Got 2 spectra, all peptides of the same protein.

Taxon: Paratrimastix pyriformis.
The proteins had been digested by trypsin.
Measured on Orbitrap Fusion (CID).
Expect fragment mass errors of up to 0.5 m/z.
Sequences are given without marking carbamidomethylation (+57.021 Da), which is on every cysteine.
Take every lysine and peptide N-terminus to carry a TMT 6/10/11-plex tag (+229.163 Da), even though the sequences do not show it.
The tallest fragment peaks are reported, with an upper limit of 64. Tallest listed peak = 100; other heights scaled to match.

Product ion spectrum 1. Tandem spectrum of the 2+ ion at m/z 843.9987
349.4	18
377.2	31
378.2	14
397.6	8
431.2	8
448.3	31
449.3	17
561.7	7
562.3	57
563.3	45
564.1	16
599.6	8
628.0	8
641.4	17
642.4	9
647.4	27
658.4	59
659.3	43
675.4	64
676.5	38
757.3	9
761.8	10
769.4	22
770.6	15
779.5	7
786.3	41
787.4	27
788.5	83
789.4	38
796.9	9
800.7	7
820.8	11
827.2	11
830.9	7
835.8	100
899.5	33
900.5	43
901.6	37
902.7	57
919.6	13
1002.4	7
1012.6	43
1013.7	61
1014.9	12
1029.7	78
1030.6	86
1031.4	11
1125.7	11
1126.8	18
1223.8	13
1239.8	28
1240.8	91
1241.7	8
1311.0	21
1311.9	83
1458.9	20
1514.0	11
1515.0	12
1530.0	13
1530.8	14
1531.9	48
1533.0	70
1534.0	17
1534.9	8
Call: FANILLQPLWSR - 99%
Peak identities: 658.4 y5, 786.3 y6 +Q, 899.5 y7 +L, 1012.6 y8 +L, 1125.7 y9 +I, 377.2 b1 +F, 562.3 b3 +AN, 675.4 b4 +I, 788.5 b5 +L, 1029.7 b7 +LQ, 1126.8 b8 +P, 641.4 y5-NH3, 769.4 y6-NH3, 349.4 a1, 647.4 a4, 448.3 b2 or y3, 1239.8 y10 or b9, 642.4 y5-NH3 M+1, 789.4 b5 M+1

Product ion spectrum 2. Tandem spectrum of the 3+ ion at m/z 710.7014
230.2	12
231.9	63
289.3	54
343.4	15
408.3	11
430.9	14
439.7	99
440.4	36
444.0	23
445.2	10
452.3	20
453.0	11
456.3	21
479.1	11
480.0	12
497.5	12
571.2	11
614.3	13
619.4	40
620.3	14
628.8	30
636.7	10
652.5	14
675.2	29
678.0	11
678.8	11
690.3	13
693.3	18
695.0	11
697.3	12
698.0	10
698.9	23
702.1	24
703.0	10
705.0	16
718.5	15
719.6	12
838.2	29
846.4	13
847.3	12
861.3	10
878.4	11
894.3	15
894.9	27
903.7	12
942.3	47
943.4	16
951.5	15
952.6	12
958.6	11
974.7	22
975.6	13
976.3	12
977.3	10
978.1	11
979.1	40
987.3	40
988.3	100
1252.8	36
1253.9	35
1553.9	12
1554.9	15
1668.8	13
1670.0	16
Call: LIYVQGAYDSVDDMRR - 99%
Peak identities: 231.9 y3 2+ +MRR, 289.3 y4 2+ +D, 878.4 y7 +SVD, 439.7 y7 2+, 497.5 y8 2+ +D, 614.3 y10 2+ +AY, 838.2 y14 2+, 894.3 y15 2+ +I, 343.4 b1 +L, 456.3 b2 +I, 619.4 b3 +Y, 718.5 b4 +V, 846.4 b5 +Q, 903.7 b6 +G, 974.7 b7 +A, 1252.8 b9 +YD, 1553.9 b12 +SVD, 1668.8 b13 +D, 861.3 y7-NH3, 698.0 y12-H2O 2+, 705.0 precursor-H2O 3+, 620.3 b3 M+1, 975.6 b7 M+1, 1253.9 b9 M+1, 1670.0 b13 M+1

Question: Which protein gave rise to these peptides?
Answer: Glucose-6-phosphate 1-dehydrogenase (PAPYR_3263, A0ABQ8UN60).

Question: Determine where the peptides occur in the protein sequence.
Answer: LIYVQGAYDSVDDMRR (659-674), FANILLQPLWSR (773-784).

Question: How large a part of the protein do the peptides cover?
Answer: 28 of 1077 residues; coverage 3%.